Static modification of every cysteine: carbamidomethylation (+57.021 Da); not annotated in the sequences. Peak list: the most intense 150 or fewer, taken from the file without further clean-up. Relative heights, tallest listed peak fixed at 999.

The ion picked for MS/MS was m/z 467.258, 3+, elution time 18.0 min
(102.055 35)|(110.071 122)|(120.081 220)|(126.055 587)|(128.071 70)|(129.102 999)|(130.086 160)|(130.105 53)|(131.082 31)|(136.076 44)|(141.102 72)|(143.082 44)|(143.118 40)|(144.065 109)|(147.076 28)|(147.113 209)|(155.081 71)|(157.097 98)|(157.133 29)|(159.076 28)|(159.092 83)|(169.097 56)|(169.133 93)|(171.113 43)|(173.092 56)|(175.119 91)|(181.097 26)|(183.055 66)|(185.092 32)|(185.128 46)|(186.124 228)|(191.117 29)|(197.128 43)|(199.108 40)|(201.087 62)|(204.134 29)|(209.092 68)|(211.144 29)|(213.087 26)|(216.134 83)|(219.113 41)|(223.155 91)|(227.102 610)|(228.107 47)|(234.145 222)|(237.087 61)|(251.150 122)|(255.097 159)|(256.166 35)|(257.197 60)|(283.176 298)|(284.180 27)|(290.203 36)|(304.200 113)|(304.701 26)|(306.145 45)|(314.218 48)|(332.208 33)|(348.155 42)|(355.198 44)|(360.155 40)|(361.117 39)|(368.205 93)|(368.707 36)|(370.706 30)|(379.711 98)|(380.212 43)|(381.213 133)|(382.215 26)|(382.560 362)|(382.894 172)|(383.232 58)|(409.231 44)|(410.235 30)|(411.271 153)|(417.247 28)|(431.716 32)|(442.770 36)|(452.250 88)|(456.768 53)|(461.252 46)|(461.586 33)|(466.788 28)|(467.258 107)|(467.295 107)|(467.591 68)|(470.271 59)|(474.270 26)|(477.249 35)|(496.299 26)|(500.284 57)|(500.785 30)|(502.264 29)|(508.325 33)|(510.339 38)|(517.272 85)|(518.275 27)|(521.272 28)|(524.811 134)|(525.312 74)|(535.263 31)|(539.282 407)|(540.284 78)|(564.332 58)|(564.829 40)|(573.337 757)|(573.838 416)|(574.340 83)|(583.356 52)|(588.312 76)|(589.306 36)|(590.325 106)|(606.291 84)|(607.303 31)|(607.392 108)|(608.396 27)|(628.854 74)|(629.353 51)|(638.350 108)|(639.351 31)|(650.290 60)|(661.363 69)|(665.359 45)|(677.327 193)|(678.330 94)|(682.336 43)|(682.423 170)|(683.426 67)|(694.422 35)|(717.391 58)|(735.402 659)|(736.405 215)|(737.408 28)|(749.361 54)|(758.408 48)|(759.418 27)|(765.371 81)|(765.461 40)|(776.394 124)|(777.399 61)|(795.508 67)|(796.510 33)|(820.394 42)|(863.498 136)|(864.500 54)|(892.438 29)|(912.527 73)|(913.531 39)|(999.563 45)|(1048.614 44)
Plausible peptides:
- (fo)-PEPGKKPVSAFSK (prob. 0.85)
- another sequence or form (prob. 0.15)
Mods: formylation on the N-terminus; Theoretical neutral mass: 1398.7507 Da; Matched intensity: 67%; Bond coverage: 12 of 12; From protein: Myosin-binding protein C, cardiac-type (MYBPC3, Q14896); Protein's organism: Homo sapiens; Stretches of unproven order: none
Labelled peaks:
102.055 → E immonium
120.081 → F immonium
126.055 → b1
129.102 → y1-H2O
130.086 → y1-NH3
130.105 → y1-H2O 13C
131.082 → int. SA-CO
147.113 → y1
155.081 → int. PG
159.076 → int. SA
169.133 → int. PV-CO
186.124 → int. GK
191.117 → int. AF-CO
197.128 → int. PV
216.134 → y2-H2O
219.113 → int. AF
227.102 → a2
228.107 → a2 13C
234.145 → y2
237.087 → b2-H2O
255.097 → b2
257.197 → int. KK
283.176 → int. PGK
284.180 → int. PGK 13C
306.145 → int. SAF
314.218 → int. GKK
355.198 → int. PVSA
368.205 → y7++
368.707 → y7++ 13C
381.213 → y3
382.215 → y3 13C
382.560 → y11+++
382.894 → y11+++ 13C
383.232 → y11+++ 13C2
411.271 → int. PGKK
452.250 → y4
461.252 → prec-H2O+++
461.586 → prec-H2O+++ 13C
467.258 → prec+++
467.591 → prec+++ 13C
496.299 → y9++
502.264 → int. PVSAF
508.325 → int. PGKKP
521.272 → y5-H2O
524.811 → y10++
525.312 → y10++ 13C
539.282 → y5
540.284 → y5 13C
564.332 → y11-H2O++
564.829 → y11-H2O++ 13C
573.337 → y11++
573.838 → y11++ 13C
574.340 → y11++ 13C2
607.392 → int. PGKKPV
608.396 → int. PGKKPV 13C
628.854 → y12-H2O++
629.353 → y12-H2O++ 13C
638.350 → y6
639.351 → y6 13C
665.359 → b6
717.391 → y7-H2O
735.402 → y7
736.405 → y7 13C
737.408 → y7 13C2
863.498 → y8
864.500 → y8 13C
1048.614 → y10

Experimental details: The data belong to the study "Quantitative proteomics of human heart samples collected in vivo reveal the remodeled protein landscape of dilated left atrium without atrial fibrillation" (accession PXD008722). Derived from Homo sapiens. Sample conditions: material: right atrium biopsy; clinical group: mitral valve regurgitation; fraction: 8. The proteins had been digested by trypsin. The mass spectrometer used was Q Exactive, with HCD as the fragmentation method.